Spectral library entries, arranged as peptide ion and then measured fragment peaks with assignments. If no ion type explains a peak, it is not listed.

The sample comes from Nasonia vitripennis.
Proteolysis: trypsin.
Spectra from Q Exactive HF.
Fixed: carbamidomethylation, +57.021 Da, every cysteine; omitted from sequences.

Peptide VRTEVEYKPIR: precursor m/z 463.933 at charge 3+
102.0552|12.5(immonium E) 136.0756|100.0(immonium Y) 175.1190|37.6(y1) 193.1315|5.5(y3^2) 338.7103|9.4(y5^2)
385.2552|78.5(y3) 403.2305|11.8(y6^2) 486.2672|19.7(b4) 513.3513|13.1(y4) 585.3359|15.5(b5)
676.4124|12.8(y5) 686.3854|8.9(a6) 714.3767|45.8(b6) 877.4404|16.1(b7)
Conf.: 99%